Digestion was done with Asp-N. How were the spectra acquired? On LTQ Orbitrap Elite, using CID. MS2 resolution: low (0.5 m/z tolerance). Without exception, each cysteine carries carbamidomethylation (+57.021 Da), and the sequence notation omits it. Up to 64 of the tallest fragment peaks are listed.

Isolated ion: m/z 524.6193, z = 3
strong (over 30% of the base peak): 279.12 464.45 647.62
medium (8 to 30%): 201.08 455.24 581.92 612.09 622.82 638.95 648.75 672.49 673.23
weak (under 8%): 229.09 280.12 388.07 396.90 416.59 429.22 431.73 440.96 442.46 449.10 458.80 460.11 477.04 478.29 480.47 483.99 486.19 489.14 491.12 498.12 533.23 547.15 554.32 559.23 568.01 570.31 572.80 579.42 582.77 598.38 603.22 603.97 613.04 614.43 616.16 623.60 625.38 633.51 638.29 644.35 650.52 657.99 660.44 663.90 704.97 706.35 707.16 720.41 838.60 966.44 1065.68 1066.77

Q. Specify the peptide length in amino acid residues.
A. Residue count: 14.

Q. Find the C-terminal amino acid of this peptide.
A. Tyrosine, Y.

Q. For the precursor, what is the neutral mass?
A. 1570.836 Da, i.e. (m/z − 1.00728) × 3.

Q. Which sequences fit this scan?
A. DIVKTGTHKELAPY
How sure: secure, 99%

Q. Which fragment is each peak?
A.
| m/z | ion |
|---|---|
| 647.62 | b12^2 |
| 464.45 | b13^3 |
| 279.12 | y2 |
| 672.49 | y12^2 |
| 612.09 | b11^2 |
| 201.08 | a2 |
| 622.82 | y11^2 |
| 229.09 | b2 |
| 720.41 | y6 |
| 429.22 | y7^2 |
| 614.43 | b6 |

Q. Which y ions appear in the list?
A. y2, y6, y7, y11 and y12.

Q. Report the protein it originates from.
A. Small ribosomal subunit protein eS19A (rps1901, P58234), residues 35 to 48; the same sequence is also encoded elsewhere (other genes: 1).

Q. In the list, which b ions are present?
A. b2, b6, b11, b12 and b13.